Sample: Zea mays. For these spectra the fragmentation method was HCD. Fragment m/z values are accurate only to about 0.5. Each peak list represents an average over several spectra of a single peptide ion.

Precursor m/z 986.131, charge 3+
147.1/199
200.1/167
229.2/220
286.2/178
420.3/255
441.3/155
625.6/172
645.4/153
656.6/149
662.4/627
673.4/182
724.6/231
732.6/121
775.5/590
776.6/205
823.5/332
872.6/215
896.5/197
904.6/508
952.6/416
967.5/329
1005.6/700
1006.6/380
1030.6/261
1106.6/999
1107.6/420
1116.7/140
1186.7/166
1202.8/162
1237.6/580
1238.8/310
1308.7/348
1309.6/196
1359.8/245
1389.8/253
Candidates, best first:
  GRGGPLSVVEYSEMDAAMTTEINQSTGR (0.90)
Formula: C121H198N36O46S2
Calculated mass: 2955.3702 Da
Matched intensity: 74%
Bonds covered: 13 of 27
Peak annotations:
1106.6,y10
1005.6,y9
662.4,y6
775.5,y7
1237.6,y11
904.6,y8
1107.6,y10 13C
952.6,b10
1006.6,y9 13C
1308.7,y12
823.5,b9
967.5,y27+++ or b19-H2O++
1238.8,y11 13C
420.3,y4
724.6,b8
776.6,y7 13C
1309.6,y12 13C
625.6,b7
1202.8,b12
645.4,y6-NH3